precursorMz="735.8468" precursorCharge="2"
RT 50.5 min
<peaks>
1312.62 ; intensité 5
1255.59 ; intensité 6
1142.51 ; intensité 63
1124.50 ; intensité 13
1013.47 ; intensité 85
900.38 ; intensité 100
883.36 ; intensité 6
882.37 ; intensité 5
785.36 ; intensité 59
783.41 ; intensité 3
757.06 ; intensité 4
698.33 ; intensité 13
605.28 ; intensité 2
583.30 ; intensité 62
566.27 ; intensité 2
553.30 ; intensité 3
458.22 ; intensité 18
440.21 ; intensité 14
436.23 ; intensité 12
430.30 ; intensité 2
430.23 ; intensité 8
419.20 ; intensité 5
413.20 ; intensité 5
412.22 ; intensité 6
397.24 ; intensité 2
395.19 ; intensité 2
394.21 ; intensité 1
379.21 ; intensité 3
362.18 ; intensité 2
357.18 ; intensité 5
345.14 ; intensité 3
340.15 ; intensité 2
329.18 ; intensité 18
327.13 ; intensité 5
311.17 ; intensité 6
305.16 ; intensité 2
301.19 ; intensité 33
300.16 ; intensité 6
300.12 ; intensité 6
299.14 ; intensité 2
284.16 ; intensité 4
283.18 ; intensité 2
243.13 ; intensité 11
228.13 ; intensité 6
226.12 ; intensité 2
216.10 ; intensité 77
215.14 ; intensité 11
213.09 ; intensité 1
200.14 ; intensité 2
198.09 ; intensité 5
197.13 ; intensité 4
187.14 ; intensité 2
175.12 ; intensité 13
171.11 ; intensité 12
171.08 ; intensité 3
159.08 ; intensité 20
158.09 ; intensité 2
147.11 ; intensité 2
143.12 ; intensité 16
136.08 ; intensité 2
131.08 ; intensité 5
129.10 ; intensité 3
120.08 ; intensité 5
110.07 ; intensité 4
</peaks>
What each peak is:
120.08 → F immonium
131.08 → a2
143.12 → internal GL-CO
158.09 → y1-NH3
159.08 → b2
171.11 → internal GL
175.12 → y1
198.09 → b3-H2O
215.14 → internal LE-CO
216.10 → b3
228.13 → internal GGL
243.13 → internal LE
300.16 → internal GLE
301.19 → a4
305.16 → y2-NH3
311.17 → b4-H2O
329.18 → b4
357.18 → internal GGLE
362.18 → y3-NH3
379.21 → y3
419.20 → y4-NH3
430.23 → a5
436.23 → y4
440.21 → b5-H2O
458.22 → b5
553.30 → b6-H2O
566.27 → y5-NH3
583.30 → y5
698.33 → y6
785.36 → y7
882.37 → y8-H2O
883.36 → y8-NH3
900.38 → y8
1013.47 → y9
1124.50 → y10-H2O
1142.51 → y10
1255.59 → y11
1312.62 → y12
Rank 1: TGGLEIDSDFGGFR
Conf.: confident
Not ruled out: none in contention
Modified residues: none | Chemical formula: C64H95N17O23 | Explained intensity: 91% | Backbone bonds with an ion: 11 of 13 | Protein: Apoptosis-inducing factor 1, mitochondrial (AIFM1, O95831) | Residues: 409-422 | Precursor neutral mass: 1469.679 Da

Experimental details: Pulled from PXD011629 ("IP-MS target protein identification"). Conditions of this sample: material: SDS-PAGE gel band of immunoprecipitate; treatment: immunoprecipitation with monoclonal antibody; extract: antibody pull-down, in-gel digest. The proteins underwent trypsin digestion. The spectra were recorded with HCD fragmentation.